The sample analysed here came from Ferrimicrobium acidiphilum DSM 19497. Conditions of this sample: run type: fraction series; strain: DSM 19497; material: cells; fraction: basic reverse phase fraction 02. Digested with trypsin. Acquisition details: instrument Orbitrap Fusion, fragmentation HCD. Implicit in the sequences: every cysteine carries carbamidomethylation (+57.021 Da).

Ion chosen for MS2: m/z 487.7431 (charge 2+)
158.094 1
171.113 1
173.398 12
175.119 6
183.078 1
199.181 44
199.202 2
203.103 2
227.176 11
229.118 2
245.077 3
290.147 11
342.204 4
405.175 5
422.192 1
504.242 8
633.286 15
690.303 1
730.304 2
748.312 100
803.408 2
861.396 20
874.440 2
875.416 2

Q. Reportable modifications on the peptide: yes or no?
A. The answer is no.

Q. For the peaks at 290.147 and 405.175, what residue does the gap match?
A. The separation is 115.028, consistent with aspartate (D) at residue mass 115.027.

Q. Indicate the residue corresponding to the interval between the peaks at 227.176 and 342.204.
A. It works out to 115.028, which fits aspartate (D) (residue mass 115.027).

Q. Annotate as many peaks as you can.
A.
ion	m/z
y6	748.312
a2	199.181
y7	861.396
y5	633.286
b2	227.176
y2	290.147
y4	504.242
y1	175.119
y3	405.175
b3	342.204
internal DE	245.077
internal LD	229.118
y6-H2O	730.304
y7-H2O^2	422.192
y1-NH3	158.094

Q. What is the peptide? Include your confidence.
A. LLDEVDDR, 99%

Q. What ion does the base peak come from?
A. Peak at m/z 748.312, assigned y6: the last 6 residues (DEVDDR), charge 1+.

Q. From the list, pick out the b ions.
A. b2 and b3.

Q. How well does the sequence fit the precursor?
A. theoretical_mz=487.7431; error=0.0 ppm.

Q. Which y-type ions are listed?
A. y1, y2, y3, y4, y5, y6 and y7.